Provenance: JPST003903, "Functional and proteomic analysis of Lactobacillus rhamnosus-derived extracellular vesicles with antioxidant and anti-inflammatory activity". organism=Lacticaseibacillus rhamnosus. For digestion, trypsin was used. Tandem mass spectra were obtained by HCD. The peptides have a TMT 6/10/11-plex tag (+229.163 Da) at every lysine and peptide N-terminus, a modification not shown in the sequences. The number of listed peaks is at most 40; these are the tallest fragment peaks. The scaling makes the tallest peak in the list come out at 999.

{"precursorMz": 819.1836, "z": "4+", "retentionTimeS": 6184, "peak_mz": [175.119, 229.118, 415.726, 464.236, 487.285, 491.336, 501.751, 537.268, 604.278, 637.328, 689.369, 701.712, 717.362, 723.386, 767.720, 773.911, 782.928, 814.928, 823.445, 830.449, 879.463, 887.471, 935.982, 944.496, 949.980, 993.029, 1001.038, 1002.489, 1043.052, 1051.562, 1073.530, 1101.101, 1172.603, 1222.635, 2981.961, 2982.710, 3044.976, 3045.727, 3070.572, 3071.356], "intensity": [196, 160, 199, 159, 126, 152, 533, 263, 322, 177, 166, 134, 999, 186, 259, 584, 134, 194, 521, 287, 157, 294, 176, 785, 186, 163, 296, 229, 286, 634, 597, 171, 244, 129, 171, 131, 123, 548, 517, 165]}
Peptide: DDSGILDGAVTLNQVTSTPQNDDKRR - 99%
PTMs: only the fixed ones; Precursor error: +1.5 ppm
Peak labels:
y1	175.119
int LD	229.118
b4	604.278
a5	689.369
b5	717.362
y10(2+)	723.386
y11(2+)	773.911
p-NH3(4+)	814.928
y12(2+)	823.445
b6	830.449
y13(2+)	887.471
y14-NH3(2+)	935.982
y14(2+)	944.496
y15(2+)	1001.038
b8	1002.489
y16-NH3(2+)	1043.052
y16(2+)	1051.562
b9	1073.530
y17(2+)	1101.101
b10	1172.603
y20(2+)	1222.635